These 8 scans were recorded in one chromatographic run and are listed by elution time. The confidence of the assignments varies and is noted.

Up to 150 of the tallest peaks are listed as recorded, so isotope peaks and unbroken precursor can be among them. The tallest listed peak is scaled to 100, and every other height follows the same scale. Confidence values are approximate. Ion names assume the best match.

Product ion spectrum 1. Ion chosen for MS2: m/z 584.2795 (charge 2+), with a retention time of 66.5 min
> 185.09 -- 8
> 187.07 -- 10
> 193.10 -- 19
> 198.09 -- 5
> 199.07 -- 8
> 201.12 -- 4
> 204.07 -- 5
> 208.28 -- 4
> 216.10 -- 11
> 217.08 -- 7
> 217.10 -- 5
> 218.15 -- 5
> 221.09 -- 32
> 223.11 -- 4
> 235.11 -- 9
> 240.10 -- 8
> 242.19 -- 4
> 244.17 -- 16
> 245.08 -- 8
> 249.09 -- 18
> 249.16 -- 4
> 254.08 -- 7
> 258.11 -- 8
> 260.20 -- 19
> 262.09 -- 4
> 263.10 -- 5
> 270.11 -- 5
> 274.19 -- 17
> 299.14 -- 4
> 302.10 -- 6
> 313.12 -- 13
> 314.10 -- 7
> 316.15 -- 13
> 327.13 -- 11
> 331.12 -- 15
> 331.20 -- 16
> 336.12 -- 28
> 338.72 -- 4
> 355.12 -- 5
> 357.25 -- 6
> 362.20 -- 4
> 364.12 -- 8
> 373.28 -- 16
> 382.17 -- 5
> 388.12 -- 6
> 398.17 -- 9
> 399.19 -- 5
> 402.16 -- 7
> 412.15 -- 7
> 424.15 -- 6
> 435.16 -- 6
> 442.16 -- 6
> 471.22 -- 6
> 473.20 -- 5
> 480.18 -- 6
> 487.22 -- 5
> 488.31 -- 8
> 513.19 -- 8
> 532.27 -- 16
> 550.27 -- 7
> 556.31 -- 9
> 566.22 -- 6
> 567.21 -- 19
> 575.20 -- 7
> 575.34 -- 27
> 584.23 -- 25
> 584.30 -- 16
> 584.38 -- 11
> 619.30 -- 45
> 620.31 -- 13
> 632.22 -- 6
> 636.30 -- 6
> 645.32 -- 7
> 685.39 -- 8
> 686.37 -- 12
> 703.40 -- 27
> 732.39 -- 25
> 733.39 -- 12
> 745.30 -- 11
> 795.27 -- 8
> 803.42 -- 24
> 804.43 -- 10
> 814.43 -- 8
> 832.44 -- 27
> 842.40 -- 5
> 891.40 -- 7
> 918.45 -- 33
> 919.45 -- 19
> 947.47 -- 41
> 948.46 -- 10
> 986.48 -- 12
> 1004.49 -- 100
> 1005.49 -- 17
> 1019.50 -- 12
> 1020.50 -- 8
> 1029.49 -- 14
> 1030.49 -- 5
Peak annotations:
y_2 +LK 260.20
y_3 +I 373.28
y_4 +D 488.31
y_5 +S 575.34
y_6 +Q 703.40
y_7 +E 832.44
y_8 +D 947.47
y_9 +G 1004.49
b_2 +YG 221.09
b_3 +D 336.12
b_7 795.27
y_2-18 242.19
y_6-18 685.39
y_6-17 686.37
y_7-18 814.43
y_9-18 986.48
a_2 193.10
int. GDE 302.10
int. QSD-18 313.12
int. SDI 316.15
int. QSD 331.12
y_8 13C 948.46
y_9 13C 1005.49
Sequences that fit:
1. YGDEQSDILK (confidence 99%)
Modifications: none | Molecular formula: C50H78N12O20 | Error: -0.9 ppm
Another precursor seems to contribute: M[Oxidation]TDALSEEVR, charge 2, m/z 583.77; its peaks: b_2 249.09, y_2 274.19, b_3 364.12, b_4 435.16, y_4 532.27, y_5 619.30, y_6 732.39, y_7 803.42, y_8 918.45, y_9 1019.50

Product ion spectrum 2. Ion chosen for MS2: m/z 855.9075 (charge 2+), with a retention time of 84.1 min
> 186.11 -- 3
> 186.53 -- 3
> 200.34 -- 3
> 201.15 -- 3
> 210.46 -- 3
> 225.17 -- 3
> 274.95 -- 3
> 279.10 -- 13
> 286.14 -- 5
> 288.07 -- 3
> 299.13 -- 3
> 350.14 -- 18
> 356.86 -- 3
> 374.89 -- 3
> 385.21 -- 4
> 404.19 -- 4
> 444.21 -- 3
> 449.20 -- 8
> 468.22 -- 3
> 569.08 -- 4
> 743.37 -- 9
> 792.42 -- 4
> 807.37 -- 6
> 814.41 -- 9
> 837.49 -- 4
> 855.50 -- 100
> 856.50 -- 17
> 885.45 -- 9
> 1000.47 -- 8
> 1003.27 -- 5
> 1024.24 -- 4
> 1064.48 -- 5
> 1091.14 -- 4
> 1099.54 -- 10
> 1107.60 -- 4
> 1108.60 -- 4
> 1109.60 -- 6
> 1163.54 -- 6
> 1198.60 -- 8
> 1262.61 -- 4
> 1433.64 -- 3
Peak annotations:
y_7 807.37
y_10 +DAA 1064.48
y_11 +V 1163.54
y_12 +V 1262.61
b_2 +YD 279.10
b_3 +A 350.14
b_4 +V 449.20
y_7-64 743.37
y_8-64 814.41
y_9-64 885.45
y_10-64 1000.47
y_11-64 1099.54
y_12-64 1198.60
int. DAV 286.14
int. DAVV 385.21
Sequences that fit:
1. YDAVVVDAAPTGETM[Oxidation]R (confidence 90%)
Modifications: oxidation on M15 | Molecular formula: C72H115N19O27S | Error: +4.3 ppm

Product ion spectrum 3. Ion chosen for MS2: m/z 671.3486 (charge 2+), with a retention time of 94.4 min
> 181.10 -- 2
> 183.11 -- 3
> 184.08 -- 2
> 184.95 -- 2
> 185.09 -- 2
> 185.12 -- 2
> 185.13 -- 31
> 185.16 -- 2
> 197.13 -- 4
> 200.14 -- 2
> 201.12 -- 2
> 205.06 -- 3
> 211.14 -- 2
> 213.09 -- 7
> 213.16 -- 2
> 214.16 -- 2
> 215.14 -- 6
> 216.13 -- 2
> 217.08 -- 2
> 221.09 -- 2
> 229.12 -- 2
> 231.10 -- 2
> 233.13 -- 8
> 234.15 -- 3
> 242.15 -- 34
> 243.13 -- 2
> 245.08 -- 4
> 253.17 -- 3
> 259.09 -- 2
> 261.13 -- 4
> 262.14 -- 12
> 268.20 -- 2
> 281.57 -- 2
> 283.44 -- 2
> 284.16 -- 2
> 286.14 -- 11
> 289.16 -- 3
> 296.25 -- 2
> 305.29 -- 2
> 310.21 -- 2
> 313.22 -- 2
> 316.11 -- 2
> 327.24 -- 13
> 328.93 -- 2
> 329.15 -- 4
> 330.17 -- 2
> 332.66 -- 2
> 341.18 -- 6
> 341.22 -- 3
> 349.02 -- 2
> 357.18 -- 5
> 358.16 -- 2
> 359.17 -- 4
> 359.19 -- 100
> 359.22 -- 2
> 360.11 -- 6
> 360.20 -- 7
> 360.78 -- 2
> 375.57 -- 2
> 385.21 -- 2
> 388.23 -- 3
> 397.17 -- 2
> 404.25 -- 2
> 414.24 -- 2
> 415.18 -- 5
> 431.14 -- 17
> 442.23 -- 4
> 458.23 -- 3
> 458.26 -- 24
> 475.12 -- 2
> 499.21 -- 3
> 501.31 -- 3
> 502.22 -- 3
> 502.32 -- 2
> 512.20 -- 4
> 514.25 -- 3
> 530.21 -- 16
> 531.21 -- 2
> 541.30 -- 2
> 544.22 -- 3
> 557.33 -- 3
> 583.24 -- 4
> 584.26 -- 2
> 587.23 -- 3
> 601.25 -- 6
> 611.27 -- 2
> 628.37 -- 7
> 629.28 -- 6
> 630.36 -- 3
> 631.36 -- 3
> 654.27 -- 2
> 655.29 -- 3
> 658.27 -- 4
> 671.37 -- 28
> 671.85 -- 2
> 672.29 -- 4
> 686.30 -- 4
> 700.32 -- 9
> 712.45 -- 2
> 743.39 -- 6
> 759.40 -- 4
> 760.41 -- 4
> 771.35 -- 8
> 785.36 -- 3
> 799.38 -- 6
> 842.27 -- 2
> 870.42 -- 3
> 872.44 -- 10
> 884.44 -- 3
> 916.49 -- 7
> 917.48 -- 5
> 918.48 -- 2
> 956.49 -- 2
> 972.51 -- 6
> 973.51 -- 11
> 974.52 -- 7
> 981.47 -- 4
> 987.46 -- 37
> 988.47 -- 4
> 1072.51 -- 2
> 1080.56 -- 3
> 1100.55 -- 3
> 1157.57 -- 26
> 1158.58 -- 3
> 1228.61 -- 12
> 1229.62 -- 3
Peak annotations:
y_2 +DK 262.14
y_3 +P 359.19
y_4 +V 458.26
y_5 +V 557.33
y_6 +A 628.37
y_7 +D 743.39
y_8 +E 872.44
y_9 +D 987.46
y_10 +I 1100.55
y_11 +G 1157.57
y_12 +A 1228.61
b_2 +IA 185.13
b_3 +G 242.15
b_8 785.36
b_9 +V 884.44
b_11 +VP 1080.56
y_3-18 341.18
a_3 214.16
int. PD-28 185.09
int. VP 197.13
int. ID-28 201.12
int. PD 213.09
int. DE-28 217.08
int. ID 229.12
int. DE 245.08
int. GID 286.14
int. EDA 316.11
int. AGID 357.18
int. IDE 358.16
int. DED 360.11
int. DAVV 385.21
int. GIDE 415.18
int. DEDA 431.14
y_3 13C 360.20
y_9 13C 988.47
y_11 13C 1158.58
y_12 13C 1229.62
Sequences that fit:
1. IAGIDEDAVVPDK (confidence 99%)
Modifications: none | Molecular formula: C58H96N14O22 | Error: +0.2 ppm
Another precursor seems to contribute: YGM[Oxidation]GGVEELVNR, charge 2, m/z 670.32; its peaks: b_2 221.09, y_2 289.16, y_3 388.23, y_4 501.31, y_5 630.36, y_6 759.40, y_9 972.51

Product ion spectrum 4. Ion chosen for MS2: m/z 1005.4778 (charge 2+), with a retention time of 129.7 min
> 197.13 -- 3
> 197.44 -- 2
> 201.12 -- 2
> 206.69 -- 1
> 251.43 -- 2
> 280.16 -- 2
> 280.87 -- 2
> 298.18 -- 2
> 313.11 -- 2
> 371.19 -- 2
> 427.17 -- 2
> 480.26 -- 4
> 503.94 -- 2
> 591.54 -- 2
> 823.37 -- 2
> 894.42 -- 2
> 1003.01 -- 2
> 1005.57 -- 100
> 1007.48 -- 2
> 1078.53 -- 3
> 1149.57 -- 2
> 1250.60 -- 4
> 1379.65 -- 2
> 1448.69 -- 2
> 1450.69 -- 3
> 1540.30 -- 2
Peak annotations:
y_4 480.26
y_8 823.37
y_9 +A 894.42
y_10 +L 1007.48
y_11 +A 1078.53
y_12 +A 1149.57
y_13 +T 1250.60
y_14 +E 1379.65
y_15 +A 1450.69
b_2 +VT 201.12
Sequences that fit:
1. VTDMLAETAALAGNGDAAYR (confidence 90%)
Modifications: none | Molecular formula: C84H136N24O31S | Error: -5.6 ppm

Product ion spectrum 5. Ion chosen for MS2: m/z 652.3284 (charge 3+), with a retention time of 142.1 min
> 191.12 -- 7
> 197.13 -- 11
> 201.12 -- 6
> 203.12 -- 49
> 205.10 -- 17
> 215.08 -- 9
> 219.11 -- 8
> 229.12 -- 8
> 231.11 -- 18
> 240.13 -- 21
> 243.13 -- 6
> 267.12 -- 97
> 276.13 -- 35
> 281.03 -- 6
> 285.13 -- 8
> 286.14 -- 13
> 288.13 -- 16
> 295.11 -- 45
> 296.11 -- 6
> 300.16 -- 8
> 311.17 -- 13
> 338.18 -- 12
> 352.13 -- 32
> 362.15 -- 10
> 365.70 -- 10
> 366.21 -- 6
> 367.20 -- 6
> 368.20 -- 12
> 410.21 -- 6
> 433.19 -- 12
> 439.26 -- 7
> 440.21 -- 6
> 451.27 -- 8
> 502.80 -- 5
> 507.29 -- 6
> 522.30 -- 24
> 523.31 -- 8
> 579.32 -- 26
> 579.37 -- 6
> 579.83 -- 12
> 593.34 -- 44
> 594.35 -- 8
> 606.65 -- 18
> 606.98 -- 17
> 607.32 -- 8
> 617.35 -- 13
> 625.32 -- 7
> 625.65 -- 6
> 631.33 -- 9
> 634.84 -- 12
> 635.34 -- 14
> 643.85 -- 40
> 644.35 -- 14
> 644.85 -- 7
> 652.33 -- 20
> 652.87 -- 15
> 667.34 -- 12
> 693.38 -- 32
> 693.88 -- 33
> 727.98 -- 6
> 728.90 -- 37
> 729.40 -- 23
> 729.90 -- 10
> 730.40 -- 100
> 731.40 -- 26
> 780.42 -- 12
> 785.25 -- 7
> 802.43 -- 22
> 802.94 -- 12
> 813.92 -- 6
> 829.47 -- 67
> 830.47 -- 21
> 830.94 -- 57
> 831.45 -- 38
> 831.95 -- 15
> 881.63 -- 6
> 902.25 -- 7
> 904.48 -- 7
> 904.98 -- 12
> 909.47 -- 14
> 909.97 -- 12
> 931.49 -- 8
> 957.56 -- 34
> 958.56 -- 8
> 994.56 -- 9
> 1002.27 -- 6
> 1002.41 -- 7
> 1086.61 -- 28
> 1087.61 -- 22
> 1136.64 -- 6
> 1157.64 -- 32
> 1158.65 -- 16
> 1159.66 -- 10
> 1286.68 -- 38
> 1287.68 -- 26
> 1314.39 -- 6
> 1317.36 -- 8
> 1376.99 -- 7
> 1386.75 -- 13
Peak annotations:
y_2 +YR 338.18
y_3 +L 451.27
y_4 +A 522.30
y_5 +A 593.34
y_6 +H 730.40
y_6(2+) 365.70
y_7 +V 829.47
y_8 +K 957.56
y_9 +E 1086.61
y_10 +A 1157.64
y_10(2+) 579.32
y_11 +E 1286.68
y_11(2+) 643.85
y_12(2+) +V 693.38
y_13(2+) +A 728.90
y_14(2+) +F 802.43
y_15(2+) +G 830.94
y_16(2+) +F 904.48
b_2 +M[Oxidation]F 295.11
b_3 +G 352.13
y_11-18(2+) 634.84
b_2-64 231.11
b_3-64 288.13
a_2 267.12
int. FA-28 191.12
int. VE-28 201.12
int. FG 205.10
int. FA 219.11
int. VE 229.12
int. GFA 276.13
int. AVE 300.16
b_2 13C 296.11
y_4 13C 523.31
y_10(2+) 13C 579.83
y_5 13C 594.35
y_11-18(2+) 13C 635.34
y_11(2+) 13C 644.35
y_11(2+) 13C2 644.85
y_12(2+) 13C 693.88
y_13(2+) 13C 729.40
y_13(2+) 13C2 729.90
y_6 13C 731.40
y_14(2+) 13C 802.94
y_7 13C 830.47
y_15(2+) 13C 831.45
y_15(2+) 13C2 831.95
y_16(2+) 13C 904.98
y_8 13C 958.56
y_9 13C 1087.61
y_10 13C 1158.65
y_11 13C 1287.68
Sequences that fit:
1. M[Oxidation]FGFAVEAEKVHAALYR (confidence 90%)
Modifications: oxidation on M1 | Molecular formula: C90H135N23O24S | Error: -7.0 ppm

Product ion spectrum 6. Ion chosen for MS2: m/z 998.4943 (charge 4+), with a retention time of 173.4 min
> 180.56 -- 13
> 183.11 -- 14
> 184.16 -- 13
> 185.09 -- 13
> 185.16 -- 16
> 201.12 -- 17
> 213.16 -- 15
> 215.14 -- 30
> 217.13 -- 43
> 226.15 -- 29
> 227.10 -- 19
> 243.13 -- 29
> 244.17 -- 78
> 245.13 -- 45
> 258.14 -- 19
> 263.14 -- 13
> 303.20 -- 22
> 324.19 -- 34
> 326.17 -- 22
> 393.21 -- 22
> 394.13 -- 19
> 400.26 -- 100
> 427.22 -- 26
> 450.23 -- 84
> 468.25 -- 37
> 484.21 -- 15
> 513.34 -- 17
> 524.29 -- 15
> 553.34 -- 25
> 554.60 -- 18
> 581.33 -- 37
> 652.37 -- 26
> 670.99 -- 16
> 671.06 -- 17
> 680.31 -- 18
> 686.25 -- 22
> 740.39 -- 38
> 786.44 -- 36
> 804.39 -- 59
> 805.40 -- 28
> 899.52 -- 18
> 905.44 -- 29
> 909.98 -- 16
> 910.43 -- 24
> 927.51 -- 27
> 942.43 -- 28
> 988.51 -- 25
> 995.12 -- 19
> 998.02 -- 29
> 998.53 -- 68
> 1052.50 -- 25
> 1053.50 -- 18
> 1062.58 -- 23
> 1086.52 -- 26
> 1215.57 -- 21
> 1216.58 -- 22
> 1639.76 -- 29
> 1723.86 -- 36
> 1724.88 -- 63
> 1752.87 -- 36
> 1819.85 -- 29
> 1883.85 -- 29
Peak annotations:
y_3 +GVK 303.20
y_4 +P 400.26
y_5 +I 513.34
y_8 +SAD 786.44
y_9 +L 899.52
y_10 +Y 1062.58
b_2 +LT 215.14
Sequences that fit:
1. LTPFISSM[Oxidation]GSMM[Oxidation]APAFKVDISEDEKAIYLSADIPGVK (confidence 20%)
2. LTPFISSM[Oxidation]GSM[Oxidation]MAPAFKVDISEDEKAIYLSADIPGVK (confidence 20%)
3. LTPFISSMGSM[Oxidation]M[Oxidation]APAFKVDISEDEKAIYLSADIPGVK (confidence 20%)
Positional isomers that this scan does not fully resolve.

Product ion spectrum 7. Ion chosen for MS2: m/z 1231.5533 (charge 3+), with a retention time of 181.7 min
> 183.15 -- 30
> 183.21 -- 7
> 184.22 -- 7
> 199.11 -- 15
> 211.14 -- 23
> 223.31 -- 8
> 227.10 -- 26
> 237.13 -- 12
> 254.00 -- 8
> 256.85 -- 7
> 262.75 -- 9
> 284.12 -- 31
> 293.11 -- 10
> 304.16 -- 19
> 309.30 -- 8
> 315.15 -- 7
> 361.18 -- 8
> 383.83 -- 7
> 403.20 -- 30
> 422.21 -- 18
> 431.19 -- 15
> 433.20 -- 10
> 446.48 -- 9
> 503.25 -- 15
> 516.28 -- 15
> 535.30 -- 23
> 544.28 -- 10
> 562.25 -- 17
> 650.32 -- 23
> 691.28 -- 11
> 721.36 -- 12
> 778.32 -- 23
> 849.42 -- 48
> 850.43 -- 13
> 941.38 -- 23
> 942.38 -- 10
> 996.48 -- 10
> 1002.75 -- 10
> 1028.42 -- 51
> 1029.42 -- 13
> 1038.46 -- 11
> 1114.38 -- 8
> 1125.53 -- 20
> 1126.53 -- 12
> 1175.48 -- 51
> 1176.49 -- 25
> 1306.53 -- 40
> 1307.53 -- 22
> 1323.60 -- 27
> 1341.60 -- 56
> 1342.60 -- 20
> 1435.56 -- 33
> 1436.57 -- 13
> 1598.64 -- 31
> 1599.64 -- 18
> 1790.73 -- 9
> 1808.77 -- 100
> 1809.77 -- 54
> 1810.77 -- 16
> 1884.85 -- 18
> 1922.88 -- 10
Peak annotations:
y_2 +ER 304.16
y_3 +E 433.20
y_4 +E 562.25
y_5 +E 691.28
y_6 +S 778.32
y_7 +Y 941.38
y_8 +S 1028.42
y_9 +F 1175.48
y_10 +M 1306.53
y_11 +E 1435.56
y_12 +Y 1598.64
y_14 +PI 1808.77
b_2 +HV 237.13
b_4 +NA 422.21
b_5 +I 535.30
b_6 +D 650.32
b_7 +A 721.36
b_7(2+) 361.18
b_8 +Q 849.42
b_9 +F 996.48
b_10 +E 1125.53
b_12 +SE 1341.60
b_12-18 1323.60
int. LP-28 183.15
int. EP-28 199.11
int. LP 211.14
int. EP 227.10
int. PEG 284.12
int. YE 293.11
int. PEGF 431.19
int. PIYE 503.25
int. PEGFL 544.28
b_8 13C 850.43
y_7 13C 942.38
y_8 13C 1029.42
b_10 13C 1126.53
y_9 13C 1176.49
y_10 13C 1307.53
b_12 13C 1342.60
y_11 13C 1436.57
y_12 13C 1599.64
y_14 13C 1809.77
y_14 13C2 1810.77
Sequences that fit:
1. HVNAIDAQFESEPEGFLPIYEMFSYSEEEER (confidence 99%)
Modifications: none | Molecular formula: C165H234N38O57S | Error: +2.2 ppm

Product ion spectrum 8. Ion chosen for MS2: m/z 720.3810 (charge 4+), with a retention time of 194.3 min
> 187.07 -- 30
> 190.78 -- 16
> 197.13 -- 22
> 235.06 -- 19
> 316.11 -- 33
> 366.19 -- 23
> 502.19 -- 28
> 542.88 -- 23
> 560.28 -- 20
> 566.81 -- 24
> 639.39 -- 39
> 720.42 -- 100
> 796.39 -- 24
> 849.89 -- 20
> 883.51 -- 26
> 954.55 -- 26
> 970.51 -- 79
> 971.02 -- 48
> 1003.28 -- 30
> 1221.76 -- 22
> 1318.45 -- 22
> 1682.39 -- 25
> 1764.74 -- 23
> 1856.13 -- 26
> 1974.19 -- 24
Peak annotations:
y_5 639.39
y_7 +ML 883.51
y_8 +A 954.55
y_17(2+) 970.51
b_2 +AD 187.07
b_3 +E 316.11
b_4 +W 502.19
int. PV 197.13
y_17(2+) 13C 971.02
Sequences that fit:
1. ADEWIPVKPGTDHAFFLAMLHTLLR (confidence 90%)
Modifications: none | Molecular formula: C135H204N34O34S | Error: -1.8 ppm

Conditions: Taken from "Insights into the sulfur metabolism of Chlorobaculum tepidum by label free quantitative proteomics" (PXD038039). The sample material stems from Chlorobaculum tepidum TLS. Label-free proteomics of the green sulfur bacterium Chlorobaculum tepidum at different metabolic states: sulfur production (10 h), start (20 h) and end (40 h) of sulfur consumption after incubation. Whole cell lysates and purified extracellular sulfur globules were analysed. Sample conditions: material: whole cell lysate; time: 40 hours post incubation. Proteins were cut into peptides with trypsin. Dissociation method: HCD.